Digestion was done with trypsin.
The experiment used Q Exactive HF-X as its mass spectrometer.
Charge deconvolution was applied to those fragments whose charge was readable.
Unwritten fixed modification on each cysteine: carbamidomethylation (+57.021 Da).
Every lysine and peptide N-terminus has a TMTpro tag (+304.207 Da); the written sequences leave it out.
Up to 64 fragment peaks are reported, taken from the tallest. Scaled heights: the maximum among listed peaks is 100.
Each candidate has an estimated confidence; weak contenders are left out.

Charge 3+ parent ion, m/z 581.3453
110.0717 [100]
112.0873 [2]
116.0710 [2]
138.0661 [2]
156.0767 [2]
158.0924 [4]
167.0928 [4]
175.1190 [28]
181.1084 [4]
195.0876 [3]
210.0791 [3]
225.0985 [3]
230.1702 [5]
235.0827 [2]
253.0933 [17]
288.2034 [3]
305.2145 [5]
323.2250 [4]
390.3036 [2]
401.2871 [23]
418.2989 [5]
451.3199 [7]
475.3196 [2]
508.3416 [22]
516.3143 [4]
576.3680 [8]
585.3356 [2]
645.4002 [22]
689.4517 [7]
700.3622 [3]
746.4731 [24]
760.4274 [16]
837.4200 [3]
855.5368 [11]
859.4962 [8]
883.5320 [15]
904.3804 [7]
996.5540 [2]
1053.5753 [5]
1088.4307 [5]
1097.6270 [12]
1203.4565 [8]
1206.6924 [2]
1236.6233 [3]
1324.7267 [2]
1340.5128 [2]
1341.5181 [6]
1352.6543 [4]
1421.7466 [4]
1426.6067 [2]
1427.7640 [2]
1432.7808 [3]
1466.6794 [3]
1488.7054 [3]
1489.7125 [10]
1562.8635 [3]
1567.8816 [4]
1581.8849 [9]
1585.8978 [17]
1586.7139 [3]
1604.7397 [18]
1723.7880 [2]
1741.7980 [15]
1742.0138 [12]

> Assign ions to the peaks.
- 451.3199: y1
- 508.3416: y2
- 645.4002: y3
- 760.4274: y4
- 859.4962: y5
- 996.5540: y6
- 1053.5753: y7
- 1324.7267: y10
- 418.2989: b1
- 475.3196: b2
- 576.3680: b3
- 689.4517: b4
- 746.4731: b5
- 883.5320: b6
- 1097.6270: b8
- 390.3036: a1
- 855.5368: a6
- 1742.0138: precursor
- 167.0928: int. GH-CO
- 195.0876: int. GH
- 225.0985: int. DH-CO
- 253.0933: int. DH
- 110.0717: immonium H
- 305.2145: cleaved tag

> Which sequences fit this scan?
IGTIGHVDHGK (99%)

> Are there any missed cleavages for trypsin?
None.

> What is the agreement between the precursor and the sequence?
The computed m/z is 581.3450; the error is therefore +0.5 ppm.